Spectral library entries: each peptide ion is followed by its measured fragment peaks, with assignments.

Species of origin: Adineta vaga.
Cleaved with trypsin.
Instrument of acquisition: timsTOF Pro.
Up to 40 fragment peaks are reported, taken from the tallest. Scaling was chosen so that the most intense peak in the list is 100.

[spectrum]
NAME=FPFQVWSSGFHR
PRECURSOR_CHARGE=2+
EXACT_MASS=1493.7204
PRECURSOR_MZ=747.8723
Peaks
324.131 = 4 / 341.218 = 3 / 373.190 = 6 <internal-PFQ>
392.199 = 3 <b3> / 423.200 = 2 / 444.264 = 2
472.258 = 4 <internal-PFQV> / 516.272 = 3 <y4> / 520.256 = 9 <b4>
537.241 = 3 / 591.331 = 7 <a5> / 603.299 = 6 <y5>
616.342 = 3 / 619.325 = 12 <b5> / 650.329 = 3
690.333 = 22 <y6> / 738.853 = 5 / 745.419 = 2
749.912 = 3 / 844.490 = 7 / 858.388 = 3
876.411 = 39 <y7> / 957.574 = 3 / 975.477 = 21 <y8>
1012.531 = 3 / 1071.618 = 9 / 1086.545 = 3
1103.538 = 14 <y9> / 1125.615 = 3 / 1250.608 = 21 <y10>
1307.740 = 8 / 1329.639 = 4 <y11-18> / 1347.663 = 23 <y11>
1475.800 = 12 / 1477.709 = 11 / 1493.807 = 34
1494.731 = 100 <parent> / 3735.512 = 14 / 3740.557 = 3
5000.000 = 14
Estimated probability: 99%